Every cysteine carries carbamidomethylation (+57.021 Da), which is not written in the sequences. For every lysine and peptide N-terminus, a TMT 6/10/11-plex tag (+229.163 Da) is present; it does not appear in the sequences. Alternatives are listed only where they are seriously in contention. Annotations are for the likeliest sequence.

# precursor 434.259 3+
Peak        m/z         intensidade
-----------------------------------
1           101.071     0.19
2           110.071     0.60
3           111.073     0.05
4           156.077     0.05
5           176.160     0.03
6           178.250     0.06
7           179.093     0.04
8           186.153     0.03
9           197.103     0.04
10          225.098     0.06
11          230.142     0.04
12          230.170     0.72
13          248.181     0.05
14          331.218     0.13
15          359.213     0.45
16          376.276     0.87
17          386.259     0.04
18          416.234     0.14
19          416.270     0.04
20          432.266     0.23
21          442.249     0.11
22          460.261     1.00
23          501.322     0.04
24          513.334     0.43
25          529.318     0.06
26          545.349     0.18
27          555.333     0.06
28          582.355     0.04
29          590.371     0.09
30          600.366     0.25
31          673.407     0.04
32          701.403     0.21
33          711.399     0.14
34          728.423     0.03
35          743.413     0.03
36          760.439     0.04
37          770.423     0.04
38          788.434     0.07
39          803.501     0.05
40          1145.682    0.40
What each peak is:
376.276	y1 +K
513.334	y2 +H
600.366	y3 +S
728.423	y4 +Q
359.213	b1 +E
460.261	b2 +T
701.403	b4 +IQ
788.434	b5 +S
582.355	y3-H2O
711.399	y4-NH3
442.249	b2-H2O
555.333	b3-H2O
770.423	b5-H2O
331.218	a1
432.266	a2
545.349	a3
673.407	a4
760.439	a5
197.103	internal SH-CO
225.098	internal SH
101.071	immonium Q
110.071	immonium H
230.170	cleaved tag
111.073	immonium H M+1
Best hit: ETIQSHK
Confidence: confident
Chemical formula: C51[13C]8H99N13[15N]2O17; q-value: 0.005; From protein: Golgin subfamily A member 4 (GOLGA4, Q13439); Protein positions: 300-306; Protein's organism: Homo sapiens; Measured neutral mass: 1299.755 Da; Stretches of unproven order: none

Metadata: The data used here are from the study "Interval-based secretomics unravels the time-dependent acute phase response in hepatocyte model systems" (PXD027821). The origin of the sample is Homo sapiens. Conditions of this sample: material: secretome (cell culture supernatant). Protein digestion was performed with trypsin. The measurements were made on Q Exactive.